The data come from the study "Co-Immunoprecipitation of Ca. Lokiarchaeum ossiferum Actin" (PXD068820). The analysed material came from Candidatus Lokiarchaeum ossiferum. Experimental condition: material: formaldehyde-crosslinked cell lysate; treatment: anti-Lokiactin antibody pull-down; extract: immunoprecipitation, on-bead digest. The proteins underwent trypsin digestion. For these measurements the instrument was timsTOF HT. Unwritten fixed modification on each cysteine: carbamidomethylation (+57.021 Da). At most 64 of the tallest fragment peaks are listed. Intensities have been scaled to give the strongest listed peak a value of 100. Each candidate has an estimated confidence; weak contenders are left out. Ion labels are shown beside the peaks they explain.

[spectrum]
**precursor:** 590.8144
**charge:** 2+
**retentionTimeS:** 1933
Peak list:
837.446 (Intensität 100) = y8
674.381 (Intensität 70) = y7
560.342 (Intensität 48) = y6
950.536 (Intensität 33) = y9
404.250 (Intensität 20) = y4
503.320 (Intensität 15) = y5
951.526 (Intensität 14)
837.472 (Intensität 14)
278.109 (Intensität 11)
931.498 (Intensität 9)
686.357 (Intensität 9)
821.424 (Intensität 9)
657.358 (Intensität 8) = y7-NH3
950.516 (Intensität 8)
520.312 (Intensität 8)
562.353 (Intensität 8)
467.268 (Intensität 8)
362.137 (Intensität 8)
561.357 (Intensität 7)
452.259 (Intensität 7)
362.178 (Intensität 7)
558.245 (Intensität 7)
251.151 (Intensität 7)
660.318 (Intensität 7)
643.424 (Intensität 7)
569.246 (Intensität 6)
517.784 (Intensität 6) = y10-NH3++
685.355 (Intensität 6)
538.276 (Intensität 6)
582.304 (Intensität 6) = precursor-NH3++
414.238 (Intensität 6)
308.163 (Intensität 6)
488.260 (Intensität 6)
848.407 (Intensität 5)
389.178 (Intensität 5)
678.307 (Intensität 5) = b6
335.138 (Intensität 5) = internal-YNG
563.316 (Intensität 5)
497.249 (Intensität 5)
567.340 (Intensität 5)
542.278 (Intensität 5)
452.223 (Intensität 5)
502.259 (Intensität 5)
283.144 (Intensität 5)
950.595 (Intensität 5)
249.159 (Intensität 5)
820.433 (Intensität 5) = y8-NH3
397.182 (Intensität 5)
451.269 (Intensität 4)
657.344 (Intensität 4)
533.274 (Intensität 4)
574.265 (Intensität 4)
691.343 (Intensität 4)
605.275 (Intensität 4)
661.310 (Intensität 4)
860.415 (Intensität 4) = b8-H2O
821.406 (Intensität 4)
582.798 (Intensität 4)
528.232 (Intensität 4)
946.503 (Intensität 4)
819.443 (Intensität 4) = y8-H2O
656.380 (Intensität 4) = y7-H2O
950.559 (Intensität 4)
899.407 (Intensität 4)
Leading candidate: ETLYNGVTGVK (confident)
Modifications: none
Chemical formula: C52H85N13O18
Calculated monoisotopic mass: 1179.6136 Da
Intensity explained: 52%
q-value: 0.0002
Protein match: DNA-directed RNA polymerase subunit beta (NEF87_002137, A0ABY6HSL7)
Residues the ladder does not order: E1-T2, T8-K11